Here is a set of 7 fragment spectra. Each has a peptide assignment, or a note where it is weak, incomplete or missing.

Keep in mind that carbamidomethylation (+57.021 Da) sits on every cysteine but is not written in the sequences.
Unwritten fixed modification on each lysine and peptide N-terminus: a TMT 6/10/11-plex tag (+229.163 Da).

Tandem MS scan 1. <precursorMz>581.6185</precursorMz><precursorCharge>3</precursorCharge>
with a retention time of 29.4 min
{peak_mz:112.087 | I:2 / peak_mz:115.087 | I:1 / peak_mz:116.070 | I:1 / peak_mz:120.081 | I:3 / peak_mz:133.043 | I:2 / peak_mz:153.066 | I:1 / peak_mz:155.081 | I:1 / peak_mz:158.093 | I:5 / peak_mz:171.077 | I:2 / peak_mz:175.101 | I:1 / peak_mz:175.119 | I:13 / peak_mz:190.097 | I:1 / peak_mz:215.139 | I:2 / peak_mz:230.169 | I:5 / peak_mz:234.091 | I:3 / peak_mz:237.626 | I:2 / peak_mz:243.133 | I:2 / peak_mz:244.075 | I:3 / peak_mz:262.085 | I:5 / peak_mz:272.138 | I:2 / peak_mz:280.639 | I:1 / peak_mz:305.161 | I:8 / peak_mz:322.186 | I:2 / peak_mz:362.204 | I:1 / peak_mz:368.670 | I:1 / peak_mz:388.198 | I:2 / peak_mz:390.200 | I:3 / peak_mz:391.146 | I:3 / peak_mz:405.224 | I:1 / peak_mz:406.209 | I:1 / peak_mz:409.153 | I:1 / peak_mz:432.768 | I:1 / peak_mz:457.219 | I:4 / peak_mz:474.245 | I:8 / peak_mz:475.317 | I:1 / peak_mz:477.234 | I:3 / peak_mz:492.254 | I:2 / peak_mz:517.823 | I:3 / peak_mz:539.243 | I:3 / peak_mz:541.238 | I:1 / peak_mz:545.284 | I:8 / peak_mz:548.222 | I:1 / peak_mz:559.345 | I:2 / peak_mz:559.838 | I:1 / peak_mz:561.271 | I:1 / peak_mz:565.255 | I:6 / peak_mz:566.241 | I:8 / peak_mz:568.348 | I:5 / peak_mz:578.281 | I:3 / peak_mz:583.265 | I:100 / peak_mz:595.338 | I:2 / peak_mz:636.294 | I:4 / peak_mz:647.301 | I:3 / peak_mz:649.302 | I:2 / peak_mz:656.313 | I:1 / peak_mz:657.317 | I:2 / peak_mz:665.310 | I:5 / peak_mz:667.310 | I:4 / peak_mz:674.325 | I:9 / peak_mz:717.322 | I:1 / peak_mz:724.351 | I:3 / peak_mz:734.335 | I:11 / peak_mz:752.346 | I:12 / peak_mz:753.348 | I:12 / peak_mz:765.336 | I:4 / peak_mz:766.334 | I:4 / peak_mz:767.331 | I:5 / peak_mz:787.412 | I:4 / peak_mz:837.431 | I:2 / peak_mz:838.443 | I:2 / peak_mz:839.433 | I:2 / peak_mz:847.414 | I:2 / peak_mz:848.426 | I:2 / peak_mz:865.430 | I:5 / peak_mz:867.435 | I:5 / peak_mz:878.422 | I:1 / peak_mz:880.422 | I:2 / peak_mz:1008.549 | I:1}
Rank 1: CSTSSLLEACT[Dehydrated]FR (moderate); or CSTSSLLE[Dehydrated]ACTFR (very weak)
These differ only in where the modification sits.
Annotated peaks for the leading candidate: 112.087: imm. R-NH3, 120.081: imm. F, 133.043: imm. C(cam), 158.093: y1-NH3, 175.119: y1, 230.169: intact tag, 305.161: y2-NH3, 322.186: y2, 362.204: a1, 388.198: y3-NH3, 390.200: b1, 391.146: int. CT[Dehydrated]F, 405.224: y3, 477.234: b2, 548.222: y4-NH3, 565.255: y4, 578.281: b3, 636.294: y5, 647.301: b4-H2O, 665.310: b4, 724.351: a5, 734.335: b5-H2O, 752.346: b5, 765.336: y6, 837.431: a6, 847.414: b6-H2O, 865.430: b6, 878.422: y7

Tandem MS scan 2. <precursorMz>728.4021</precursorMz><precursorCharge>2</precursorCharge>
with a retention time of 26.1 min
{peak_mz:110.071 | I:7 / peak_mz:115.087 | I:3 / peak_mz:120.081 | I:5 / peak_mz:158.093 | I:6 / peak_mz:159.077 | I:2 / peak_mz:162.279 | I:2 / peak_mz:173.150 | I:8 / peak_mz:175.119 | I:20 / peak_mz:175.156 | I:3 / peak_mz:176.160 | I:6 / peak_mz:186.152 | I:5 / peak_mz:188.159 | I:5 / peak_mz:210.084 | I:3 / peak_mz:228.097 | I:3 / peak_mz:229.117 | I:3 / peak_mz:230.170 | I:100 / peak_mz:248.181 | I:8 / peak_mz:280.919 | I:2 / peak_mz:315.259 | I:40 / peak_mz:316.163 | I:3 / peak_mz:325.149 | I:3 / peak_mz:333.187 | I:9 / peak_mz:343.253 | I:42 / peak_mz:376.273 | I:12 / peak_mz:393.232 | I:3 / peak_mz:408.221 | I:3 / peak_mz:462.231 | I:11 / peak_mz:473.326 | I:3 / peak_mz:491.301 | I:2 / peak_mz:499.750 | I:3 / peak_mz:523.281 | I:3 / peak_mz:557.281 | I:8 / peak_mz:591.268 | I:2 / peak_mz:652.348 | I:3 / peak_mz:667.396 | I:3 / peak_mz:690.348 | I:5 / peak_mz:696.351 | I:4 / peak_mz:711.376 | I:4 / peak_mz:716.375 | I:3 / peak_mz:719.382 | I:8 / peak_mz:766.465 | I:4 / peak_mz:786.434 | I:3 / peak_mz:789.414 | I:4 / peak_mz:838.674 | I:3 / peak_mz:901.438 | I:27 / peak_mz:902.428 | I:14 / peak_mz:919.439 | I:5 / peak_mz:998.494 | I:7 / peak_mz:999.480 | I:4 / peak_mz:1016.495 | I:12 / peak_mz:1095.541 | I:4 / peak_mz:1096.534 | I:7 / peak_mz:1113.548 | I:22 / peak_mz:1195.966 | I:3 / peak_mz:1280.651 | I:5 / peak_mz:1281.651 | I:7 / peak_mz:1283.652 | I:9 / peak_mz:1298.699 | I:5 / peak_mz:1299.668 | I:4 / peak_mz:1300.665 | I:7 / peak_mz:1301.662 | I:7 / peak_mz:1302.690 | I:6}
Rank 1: LPP[Oxidation]NVVEESAR (weak)
Annotated peaks: 158.093: y1-NH3, 159.077: int. SA, 175.119: y1, 228.097: int. P[Oxidation]N, 229.117: int. VE, 230.170: intact tag, 315.259: a1, 316.163: y3-NH3, 325.149: int. PP[Oxidation]N, 333.187: y3, 343.253: b1, 462.231: y4, 499.750: y9-H2O++, 557.281: y10++, 591.268: y5, 667.396: b4, 690.348: y6, 766.465: b5, 789.414: y7, 998.494: y9-H2O, 999.480: y9-NH3, 1016.495: y9, 1095.541: y10-H2O, 1096.534: y10-NH3, 1113.548: y10

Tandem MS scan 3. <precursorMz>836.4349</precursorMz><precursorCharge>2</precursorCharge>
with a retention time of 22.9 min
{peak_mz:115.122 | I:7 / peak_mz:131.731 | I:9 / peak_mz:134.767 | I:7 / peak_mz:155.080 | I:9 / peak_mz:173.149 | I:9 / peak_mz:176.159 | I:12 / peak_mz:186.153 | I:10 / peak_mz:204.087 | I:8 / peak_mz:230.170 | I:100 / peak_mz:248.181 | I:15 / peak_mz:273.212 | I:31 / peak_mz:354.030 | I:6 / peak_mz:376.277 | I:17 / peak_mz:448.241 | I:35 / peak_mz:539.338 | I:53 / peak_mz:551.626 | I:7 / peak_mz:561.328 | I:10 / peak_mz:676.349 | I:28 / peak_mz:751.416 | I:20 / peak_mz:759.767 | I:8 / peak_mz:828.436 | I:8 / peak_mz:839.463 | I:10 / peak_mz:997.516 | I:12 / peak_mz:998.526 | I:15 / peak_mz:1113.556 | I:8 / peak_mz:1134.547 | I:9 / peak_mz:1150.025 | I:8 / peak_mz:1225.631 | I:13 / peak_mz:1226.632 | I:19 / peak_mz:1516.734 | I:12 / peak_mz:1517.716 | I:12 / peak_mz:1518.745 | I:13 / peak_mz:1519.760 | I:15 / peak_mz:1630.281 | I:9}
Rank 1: W[Dioxidation]LDGTSPDYK (strong)
Theoretical neutral mass: 1670.8557 Da
Mass error: -0.3 ppm
Intensity explained: 47%
Cleavages seen: 6 of 9
Annotated peaks: 230.170: intact tag, 376.277: y1, 448.241: b1, 539.338: y2, 561.328: b2, 676.349: b3, 751.416: y4

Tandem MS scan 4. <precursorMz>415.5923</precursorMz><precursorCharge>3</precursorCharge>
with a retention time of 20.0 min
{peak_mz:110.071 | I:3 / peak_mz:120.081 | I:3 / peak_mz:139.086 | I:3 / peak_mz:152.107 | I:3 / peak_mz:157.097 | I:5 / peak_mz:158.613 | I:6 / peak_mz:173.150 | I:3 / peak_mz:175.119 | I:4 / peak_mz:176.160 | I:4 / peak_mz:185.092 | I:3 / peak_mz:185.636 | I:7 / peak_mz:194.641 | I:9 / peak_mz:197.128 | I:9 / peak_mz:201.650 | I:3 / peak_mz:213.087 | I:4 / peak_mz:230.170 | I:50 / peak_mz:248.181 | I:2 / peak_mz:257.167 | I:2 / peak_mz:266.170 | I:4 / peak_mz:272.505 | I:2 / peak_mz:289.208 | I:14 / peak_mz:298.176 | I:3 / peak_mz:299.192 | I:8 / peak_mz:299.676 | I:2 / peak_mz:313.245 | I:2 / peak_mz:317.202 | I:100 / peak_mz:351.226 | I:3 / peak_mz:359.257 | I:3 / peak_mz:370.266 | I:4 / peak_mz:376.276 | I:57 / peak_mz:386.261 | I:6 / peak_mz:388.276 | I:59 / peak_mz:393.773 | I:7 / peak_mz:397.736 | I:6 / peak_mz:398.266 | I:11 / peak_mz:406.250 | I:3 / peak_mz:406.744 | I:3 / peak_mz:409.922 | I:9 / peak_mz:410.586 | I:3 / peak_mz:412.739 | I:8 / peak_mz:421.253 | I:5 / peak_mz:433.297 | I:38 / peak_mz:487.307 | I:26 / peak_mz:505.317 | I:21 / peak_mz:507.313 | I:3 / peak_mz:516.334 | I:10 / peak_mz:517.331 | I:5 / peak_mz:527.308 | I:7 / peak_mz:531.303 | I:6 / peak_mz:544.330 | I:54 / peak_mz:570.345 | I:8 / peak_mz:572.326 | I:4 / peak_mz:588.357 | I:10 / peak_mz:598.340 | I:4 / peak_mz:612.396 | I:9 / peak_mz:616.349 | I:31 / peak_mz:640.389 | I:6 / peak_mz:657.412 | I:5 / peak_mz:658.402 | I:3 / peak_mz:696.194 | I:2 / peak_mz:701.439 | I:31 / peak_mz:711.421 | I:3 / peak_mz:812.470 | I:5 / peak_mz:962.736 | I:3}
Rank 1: SVQLT[Dehydrated]EK (strong)
Theoretical neutral mass: 1243.7542 Da
Mass error: +0.7 ppm
Intensity explained: 66%
Cleavages seen: 5 of 6
Annotated peaks: 185.092: int. T[Dehydrated]E-CO, 197.128: int. LT[Dehydrated], 213.087: int. T[Dehydrated]E, 230.170: intact tag, 289.208: a1, 317.202: b1, 351.226: y4++, 376.276: y1, 388.276: a2, 406.250: y5-H2O++, 406.744: y5-NH3++, 487.307: y2-H2O, 505.317: y2, 516.334: a3, 527.308: b3-NH3, 544.330: b3, 570.345: y3-H2O, 588.357: y3, 640.389: b4-NH3, 657.412: b4, 701.439: y4, 812.470: y5-NH3

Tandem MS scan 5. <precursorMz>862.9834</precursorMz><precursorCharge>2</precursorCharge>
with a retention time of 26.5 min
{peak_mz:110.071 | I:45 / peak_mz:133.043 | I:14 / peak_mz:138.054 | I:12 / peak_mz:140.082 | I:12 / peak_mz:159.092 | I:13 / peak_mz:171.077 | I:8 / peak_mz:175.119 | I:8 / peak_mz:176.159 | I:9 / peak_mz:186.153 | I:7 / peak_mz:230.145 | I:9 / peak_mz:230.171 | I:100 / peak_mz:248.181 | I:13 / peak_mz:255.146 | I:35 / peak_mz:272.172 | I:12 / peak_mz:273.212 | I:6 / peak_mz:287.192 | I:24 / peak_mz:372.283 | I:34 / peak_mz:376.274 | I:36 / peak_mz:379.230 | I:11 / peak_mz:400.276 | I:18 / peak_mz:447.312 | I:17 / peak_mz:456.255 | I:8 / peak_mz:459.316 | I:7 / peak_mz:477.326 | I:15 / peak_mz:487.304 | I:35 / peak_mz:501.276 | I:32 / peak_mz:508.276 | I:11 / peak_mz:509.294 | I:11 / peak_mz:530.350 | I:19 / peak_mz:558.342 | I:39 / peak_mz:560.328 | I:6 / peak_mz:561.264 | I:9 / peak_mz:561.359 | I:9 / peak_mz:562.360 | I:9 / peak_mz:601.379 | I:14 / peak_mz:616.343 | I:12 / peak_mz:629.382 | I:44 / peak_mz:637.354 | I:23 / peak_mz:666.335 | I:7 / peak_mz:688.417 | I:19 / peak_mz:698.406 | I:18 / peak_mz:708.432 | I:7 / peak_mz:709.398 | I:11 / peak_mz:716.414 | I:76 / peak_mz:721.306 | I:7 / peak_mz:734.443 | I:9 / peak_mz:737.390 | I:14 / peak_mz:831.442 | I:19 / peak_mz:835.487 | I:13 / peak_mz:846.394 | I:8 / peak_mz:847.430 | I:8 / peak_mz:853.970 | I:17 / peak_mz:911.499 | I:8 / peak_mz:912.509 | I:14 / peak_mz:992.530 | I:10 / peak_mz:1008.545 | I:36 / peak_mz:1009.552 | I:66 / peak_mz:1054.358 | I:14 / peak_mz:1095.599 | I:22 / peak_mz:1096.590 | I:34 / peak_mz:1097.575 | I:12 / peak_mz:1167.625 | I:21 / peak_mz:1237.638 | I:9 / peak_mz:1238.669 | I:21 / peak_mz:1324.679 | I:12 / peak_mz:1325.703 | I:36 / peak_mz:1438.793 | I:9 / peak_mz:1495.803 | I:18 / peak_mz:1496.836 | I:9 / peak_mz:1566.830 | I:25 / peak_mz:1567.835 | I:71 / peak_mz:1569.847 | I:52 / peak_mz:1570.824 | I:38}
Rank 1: GLSAASPPLAETGAPR via the M+1 peak (very strong)
Theoretical neutral mass: 1722.9467 Da
Intensity explained: 46%
Cleavages seen: 10 of 15
Annotated peaks: 175.119: y1, 230.171: intact tag, 255.146: y2-NH3, 272.172: y2, 287.192: b1, 372.283: a2, 400.276: b2, 456.255: y9++, 459.316: a3, 487.304: b3, 501.276: y5, 508.276: int. PPLAE, 530.350: a4, 558.342: b4, 629.382: b5, 688.417: a6, 698.406: b6-H2O, 716.414: b6, 853.970: precursor-NH3++, 911.499: y9, 912.509: y9 M+1, 1008.545: y10, 1009.552: y10 M+1, 1237.638: y13, 1324.679: y14

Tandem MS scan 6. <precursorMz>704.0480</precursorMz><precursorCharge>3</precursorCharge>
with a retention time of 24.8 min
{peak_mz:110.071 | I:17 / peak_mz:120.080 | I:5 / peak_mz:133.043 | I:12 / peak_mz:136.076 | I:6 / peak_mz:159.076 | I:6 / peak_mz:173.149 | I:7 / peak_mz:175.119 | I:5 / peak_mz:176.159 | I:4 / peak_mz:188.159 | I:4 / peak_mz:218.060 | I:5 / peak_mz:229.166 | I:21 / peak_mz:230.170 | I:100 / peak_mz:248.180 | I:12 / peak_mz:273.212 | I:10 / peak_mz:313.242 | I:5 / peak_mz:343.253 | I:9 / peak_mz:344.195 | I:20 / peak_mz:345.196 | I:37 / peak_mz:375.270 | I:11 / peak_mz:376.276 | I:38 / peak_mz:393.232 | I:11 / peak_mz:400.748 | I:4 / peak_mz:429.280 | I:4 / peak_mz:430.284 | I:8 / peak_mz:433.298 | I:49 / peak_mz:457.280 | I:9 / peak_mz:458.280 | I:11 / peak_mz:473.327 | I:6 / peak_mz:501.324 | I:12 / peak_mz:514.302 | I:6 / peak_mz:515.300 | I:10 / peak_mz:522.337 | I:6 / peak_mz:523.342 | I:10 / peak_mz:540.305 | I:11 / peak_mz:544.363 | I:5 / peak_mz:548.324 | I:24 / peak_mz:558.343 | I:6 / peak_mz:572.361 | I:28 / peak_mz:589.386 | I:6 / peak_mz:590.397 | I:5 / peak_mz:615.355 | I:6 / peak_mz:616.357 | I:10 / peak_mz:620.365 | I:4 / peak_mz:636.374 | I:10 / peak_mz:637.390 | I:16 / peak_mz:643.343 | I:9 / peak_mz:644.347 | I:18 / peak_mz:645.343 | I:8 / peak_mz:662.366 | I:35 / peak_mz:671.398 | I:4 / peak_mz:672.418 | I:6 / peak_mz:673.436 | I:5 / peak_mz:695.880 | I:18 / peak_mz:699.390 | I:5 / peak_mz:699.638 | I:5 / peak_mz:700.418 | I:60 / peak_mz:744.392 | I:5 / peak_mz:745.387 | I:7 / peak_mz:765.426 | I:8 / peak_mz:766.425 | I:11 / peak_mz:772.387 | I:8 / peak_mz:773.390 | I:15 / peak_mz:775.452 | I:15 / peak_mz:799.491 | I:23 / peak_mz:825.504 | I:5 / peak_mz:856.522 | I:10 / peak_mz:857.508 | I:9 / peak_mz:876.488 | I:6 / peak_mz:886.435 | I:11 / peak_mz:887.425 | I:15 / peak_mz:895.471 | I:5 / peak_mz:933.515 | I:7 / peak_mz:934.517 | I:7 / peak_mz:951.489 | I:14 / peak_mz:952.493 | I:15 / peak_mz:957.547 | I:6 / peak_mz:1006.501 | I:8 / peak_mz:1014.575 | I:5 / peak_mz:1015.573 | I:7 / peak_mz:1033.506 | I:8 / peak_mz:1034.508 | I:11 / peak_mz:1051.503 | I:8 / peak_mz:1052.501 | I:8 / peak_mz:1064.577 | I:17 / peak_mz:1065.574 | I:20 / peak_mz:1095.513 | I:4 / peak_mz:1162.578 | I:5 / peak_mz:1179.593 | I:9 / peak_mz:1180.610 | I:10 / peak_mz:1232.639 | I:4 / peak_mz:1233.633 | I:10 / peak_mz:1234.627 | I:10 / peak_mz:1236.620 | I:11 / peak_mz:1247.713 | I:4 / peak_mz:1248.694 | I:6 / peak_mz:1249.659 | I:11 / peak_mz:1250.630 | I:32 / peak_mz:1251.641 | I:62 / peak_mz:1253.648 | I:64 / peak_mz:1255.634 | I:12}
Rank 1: ITGAQVGTGCGTLNDGK via the M+3 peak (very strong)
Theoretical neutral mass: 2106.1145 Da
Intensity explained: 37%
Cleavages seen: 15 of 16
Annotated peaks: 133.043: imm. C(cam), 230.170: intact tag, 343.253: b1, 376.276: y1, 433.298: y2, 473.327: a3, 501.324: b3, 544.363: a4, 548.324: y3, 572.361: b4, 644.347: y4-H2O, 645.343: y4-NH3, 662.366: y4, 700.418: b5, 775.452: y5, 799.491: b6, 856.522: b7, 876.488: y6, 933.515: y7, 934.517: y7 M+1, 957.547: b8, 1014.575: b9, 1015.573: b9 M+1

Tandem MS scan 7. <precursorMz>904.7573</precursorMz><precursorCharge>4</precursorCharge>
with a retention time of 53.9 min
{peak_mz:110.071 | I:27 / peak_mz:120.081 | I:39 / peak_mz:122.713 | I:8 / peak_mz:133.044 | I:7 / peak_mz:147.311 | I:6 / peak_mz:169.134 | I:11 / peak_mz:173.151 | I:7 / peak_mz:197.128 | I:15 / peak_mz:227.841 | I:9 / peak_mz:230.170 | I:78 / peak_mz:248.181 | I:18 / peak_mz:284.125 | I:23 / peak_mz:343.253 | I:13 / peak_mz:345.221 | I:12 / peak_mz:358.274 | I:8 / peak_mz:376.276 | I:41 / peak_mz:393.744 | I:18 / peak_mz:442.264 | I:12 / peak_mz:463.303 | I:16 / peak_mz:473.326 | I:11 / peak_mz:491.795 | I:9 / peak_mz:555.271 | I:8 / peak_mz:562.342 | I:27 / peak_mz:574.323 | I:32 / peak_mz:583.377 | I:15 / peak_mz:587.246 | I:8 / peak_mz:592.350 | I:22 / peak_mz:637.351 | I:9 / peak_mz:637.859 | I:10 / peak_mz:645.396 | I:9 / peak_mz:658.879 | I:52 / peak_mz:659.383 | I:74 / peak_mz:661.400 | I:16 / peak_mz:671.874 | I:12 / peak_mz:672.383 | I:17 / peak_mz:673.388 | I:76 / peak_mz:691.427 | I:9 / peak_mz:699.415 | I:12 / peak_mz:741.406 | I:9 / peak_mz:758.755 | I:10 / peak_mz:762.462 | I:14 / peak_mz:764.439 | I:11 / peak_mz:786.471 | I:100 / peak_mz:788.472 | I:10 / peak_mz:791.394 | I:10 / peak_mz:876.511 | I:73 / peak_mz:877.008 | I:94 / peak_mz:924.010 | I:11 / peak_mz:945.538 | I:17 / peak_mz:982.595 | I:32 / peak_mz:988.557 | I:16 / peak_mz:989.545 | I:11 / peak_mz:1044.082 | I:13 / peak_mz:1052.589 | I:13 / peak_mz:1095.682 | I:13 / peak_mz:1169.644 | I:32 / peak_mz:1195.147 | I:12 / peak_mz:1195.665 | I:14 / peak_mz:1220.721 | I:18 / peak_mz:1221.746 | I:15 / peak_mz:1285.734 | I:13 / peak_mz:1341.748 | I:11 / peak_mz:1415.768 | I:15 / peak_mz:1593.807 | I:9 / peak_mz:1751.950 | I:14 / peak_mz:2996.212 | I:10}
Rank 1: IACVLPVLMDGIQSHPQKPFYTVGEK via the M+1 peak (very strong)
Theoretical neutral mass: 3613.9973 Da
Intensity explained: 65%
Cleavages seen: 16 of 25
Annotated peaks: 110.071: imm. H, 120.081: imm. F, 133.044: imm. C(cam), 169.134: int. PV-CO, 197.128: int. PV, 230.170: intact tag, 343.253: b1, 376.276: y1, 562.342: y3, 574.323: b3, 583.377: int. PQK, 645.396: a4, 659.383: y13+++, 661.400: y4, 673.388: b4, 758.755: y16+++, 762.462: y5, 786.471: b5, 876.511: y11++, 877.008: y11++ M+1, 982.595: b7, 988.557: y13++, 1044.082: y14-NH3++, 1052.589: y14++, 1095.682: b8, 1169.644: y8, 1195.147: y17++, 1341.748: b10

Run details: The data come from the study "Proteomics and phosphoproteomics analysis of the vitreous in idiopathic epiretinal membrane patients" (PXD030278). The biological material was derived from Homo sapiens. Recorded for this sample: material: vitreous humor. Digestion was done with trypsin. Acquisition details: instrument Orbitrap Exploris 480, fragmentation HCD.